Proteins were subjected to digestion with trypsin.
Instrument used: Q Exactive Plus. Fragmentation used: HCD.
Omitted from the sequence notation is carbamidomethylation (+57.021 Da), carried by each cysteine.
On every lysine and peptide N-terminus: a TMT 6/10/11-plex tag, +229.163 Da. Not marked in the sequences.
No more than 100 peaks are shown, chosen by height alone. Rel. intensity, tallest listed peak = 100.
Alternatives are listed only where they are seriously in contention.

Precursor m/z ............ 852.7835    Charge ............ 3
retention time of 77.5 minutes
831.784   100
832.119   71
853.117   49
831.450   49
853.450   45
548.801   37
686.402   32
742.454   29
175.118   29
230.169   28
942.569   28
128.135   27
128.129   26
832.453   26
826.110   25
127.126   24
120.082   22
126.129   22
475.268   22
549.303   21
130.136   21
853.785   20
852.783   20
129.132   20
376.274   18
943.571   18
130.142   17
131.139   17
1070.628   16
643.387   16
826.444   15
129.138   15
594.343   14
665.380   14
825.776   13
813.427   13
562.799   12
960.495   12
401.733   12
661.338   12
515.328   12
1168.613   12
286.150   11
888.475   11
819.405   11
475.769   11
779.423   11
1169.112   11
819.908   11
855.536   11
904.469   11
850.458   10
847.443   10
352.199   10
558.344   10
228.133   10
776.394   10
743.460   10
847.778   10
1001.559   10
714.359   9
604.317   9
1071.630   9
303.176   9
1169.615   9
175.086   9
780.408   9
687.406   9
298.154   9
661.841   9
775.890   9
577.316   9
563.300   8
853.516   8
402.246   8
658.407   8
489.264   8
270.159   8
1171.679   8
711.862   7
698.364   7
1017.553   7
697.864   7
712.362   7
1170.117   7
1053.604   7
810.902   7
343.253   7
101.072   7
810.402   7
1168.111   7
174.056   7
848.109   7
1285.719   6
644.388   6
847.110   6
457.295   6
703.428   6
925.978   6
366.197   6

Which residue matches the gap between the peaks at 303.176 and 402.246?
The gap is 99.070, which matches valine (V), residue mass 99.068.

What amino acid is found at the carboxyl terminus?
Arginine (R)

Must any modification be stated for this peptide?
Yes; oxidation on M8.

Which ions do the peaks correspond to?
y1 +R 175.12, y2 +Q 303.18, y3 +V 402.25, y4 +L 515.33, y5 +Q 643.39, y6 +V 742.45, y7 +I 855.54, y8 +S 942.57, y9 +Q 1070.63, y10 +T 1171.68, y11 +N 1285.72, b4^2+ 366.20, b6^2+ +VF 489.26, b7^2+ +F 562.80, y2-NH3 286.15, y9-NH3 1053.60, y15-H2O^2+ 904.47, b4-NH3 714.36, b5-NH3 813.43, b6-NH3 960.50, prec-CH4SO^3+ 831.45, prec-NH3^3+ 847.11, prec^3+ 852.78, immonium Q 101.07, immonium F 120.08, cleaved tag 230.17, reporter ion 126.13, reporter ion 127.13, reporter ion 128.13, reporter ion 128.14, reporter ion 129.13, reporter ion 129.14, reporter ion 130.14, reporter ion 130.14, reporter ion 131.14, b7^2+ M+1 563.30, y5 M+1 644.39, y6 M+1 743.46, prec-CH4SO^3+ M+1 831.78, prec-CH4SO^3+ M+2 832.12, prec-CH4SO^3+ M+3 832.45, prec-NH3^3+ M+1 847.44, prec-NH3^3+ M+2 847.78, prec-NH3^3+ M+3 848.11, prec^3+ M+1 853.12, prec^3+ M+2 853.45, prec^3+ M+3 853.79, y8 M+1 943.57, y9 M+1 1071.63

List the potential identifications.
SEREVFFM[Oxidation]NTQSIVQLVQR
Estimated confidence: almost certain

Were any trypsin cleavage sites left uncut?
1 (after R3).

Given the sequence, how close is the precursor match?
The error is -3.2 ppm relative to the theoretical m/z of 852.7862.

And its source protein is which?
Acetyl-CoA carboxylase 1 (Acaca, Q5SWU9), residues 955 to 973.

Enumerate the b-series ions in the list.
b4, b6 and b7.